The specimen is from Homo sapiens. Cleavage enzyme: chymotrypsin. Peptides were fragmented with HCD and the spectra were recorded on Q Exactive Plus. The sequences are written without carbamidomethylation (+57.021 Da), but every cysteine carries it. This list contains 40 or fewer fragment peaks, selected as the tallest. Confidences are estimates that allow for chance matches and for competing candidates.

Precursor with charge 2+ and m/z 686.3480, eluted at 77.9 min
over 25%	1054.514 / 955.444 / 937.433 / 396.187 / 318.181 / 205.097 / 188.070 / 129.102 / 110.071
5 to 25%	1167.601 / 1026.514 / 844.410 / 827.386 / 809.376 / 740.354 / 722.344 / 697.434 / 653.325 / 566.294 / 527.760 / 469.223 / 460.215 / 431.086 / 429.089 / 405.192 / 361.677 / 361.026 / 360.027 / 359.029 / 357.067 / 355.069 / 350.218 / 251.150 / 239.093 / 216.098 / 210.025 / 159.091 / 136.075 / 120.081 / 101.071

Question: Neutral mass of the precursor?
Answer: (m/z − 1.00728) × 2 = 1370.681 Da.

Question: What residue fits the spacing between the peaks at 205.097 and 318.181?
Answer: The gap equals 113.084 and corresponds to leucine or isoleucine (L/I), which has a residue mass of 113.084.

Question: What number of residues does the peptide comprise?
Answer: The peptide has 12 residues.

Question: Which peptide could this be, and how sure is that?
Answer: HLVSESSSQVLW, 0.99

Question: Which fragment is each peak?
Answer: immonium Q = 101.07, immonium H = 110.07, immonium W = 159.09, y1 = 205.10, internal SQ = 216.10, b2 = 251.15, y2 = 318.18, b3 = 350.22, b7-H2O++ = 361.68, b8-H2O++ = 405.19, b9-H2O++ = 469.22, b10++ = 527.76, b5 = 566.29, b6 = 653.33, b7-H2O = 722.34, b7 = 740.35, b8-H2O = 809.38, b8 = 827.39, b9-H2O = 937.43, b9 = 955.44, a10 = 1026.51, b10 = 1054.51, b11 = 1167.60

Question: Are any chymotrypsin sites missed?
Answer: 2: after L2 and L11.

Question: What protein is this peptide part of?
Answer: Voltage-gated monoatomic cation channel TMEM109 (TMEM109, Q9BVC6), residues 75 to 86.